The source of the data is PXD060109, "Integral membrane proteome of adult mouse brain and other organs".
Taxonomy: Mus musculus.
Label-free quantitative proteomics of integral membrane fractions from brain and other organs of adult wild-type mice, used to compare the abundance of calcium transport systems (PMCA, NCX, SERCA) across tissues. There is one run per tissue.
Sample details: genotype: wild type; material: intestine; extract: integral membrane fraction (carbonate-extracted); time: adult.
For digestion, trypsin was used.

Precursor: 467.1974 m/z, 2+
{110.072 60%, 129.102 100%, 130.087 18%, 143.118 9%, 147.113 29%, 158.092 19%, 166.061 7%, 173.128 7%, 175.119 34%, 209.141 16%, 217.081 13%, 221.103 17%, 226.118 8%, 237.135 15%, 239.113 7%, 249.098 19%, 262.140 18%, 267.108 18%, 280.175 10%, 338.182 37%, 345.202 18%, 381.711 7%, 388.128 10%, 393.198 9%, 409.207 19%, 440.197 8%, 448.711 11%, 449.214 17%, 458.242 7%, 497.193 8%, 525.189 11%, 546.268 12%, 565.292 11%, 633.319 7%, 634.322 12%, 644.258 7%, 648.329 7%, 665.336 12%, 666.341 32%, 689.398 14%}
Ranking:
#1 HVC[Trioxidation]HFDK | 0.90
Chemical formula: C39H56N12O13S | Error: -0.9 ppm | Matched intensity: 45% | Bond coverage: 5 of 6 | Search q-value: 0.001 | Measured neutral mass: 932.380 Da
Interpreted peaks: 129.102 = y1-H2O, 110.072 = Imm-H, 147.113 = y1, 409.207 = y3, 130.087 = y1-NH3, 262.140 = y2, 209.141 = a2, 237.135 = b2, 546.268 = y4, 525.189 = b4, 388.128 = b3, 497.193 = a4